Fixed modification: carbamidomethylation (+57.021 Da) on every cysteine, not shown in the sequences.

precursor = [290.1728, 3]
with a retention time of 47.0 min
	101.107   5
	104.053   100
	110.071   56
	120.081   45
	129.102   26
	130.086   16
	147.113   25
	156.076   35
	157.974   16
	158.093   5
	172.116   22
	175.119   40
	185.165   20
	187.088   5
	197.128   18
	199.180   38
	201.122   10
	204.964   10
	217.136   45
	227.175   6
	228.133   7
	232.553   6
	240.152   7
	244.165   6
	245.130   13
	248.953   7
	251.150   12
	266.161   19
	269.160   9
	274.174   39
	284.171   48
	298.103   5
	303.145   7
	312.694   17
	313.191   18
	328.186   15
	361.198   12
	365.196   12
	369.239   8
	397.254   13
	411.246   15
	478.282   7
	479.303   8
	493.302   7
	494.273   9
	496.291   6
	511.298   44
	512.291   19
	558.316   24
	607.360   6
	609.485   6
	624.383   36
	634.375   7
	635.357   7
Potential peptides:
#1 MLLNLHK: 99%
Formula: C39H69N11O9S
Monoisotopic mass: 867.5000 Da
Precursor mass error: -4.0 ppm
Organism: Cricetulus griseus
Order taken from the database: none
What each peak is:
	101.107   5 K immonium
	104.053   100 M immonium
	110.071   56 H immonium
	120.081   45 none
	129.102   26 y(1)-H2O
	130.086   16 y(1)-NH3
	147.113   25 y(1)
	156.076   35 none
	157.974   16 none
	158.093   5 none
	172.116   22 none
	175.119   40 none
	185.165   20 none
	187.088   5 none
	197.128   18 none
	199.180   38 LL-CO internal
	201.122   10 none
	204.964   10 none
	217.136   45 a(2)
	227.175   6 LL internal
	228.133   7 LN internal
	232.553   6 none
	240.152   7 none
	244.165   6 none
	245.130   13 b(2)
	248.953   7 none
	251.150   12 LH internal
	266.161   19 y(2)-H2O
	269.160   9 none
	274.174   39 none
	284.171   48 y(2)
	298.103   5 none
	303.145   7 none
	312.694   17 y(5)++
	313.191   18 none
	328.186   15 none
	361.198   12 none
	365.196   12 none
	369.239   8 y(6)++
	397.254   13 y(3)
	411.246   15 none
	478.282   7 none
	479.303   8 none
	493.302   7 none
	494.273   9 y(4)-NH3
	496.291   6 none
	511.298   44 y(4)
	512.291   19 none
	558.316   24 none
	607.360   6 y(5)-NH3
	609.485   6 none
	624.383   36 y(5)
	634.375   7 none
	635.357   7 none

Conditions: Sample from Cricetulus griseus. Conditions of this sample: strain: CHO-K1 (monoclonal antibody producing); material: cells; medium: SFM-II; treatment: temperature shift to 31 °C. Cleavage enzyme: trypsin. Which instrument and fragmentation? Orbitrap Eclipse and HCD.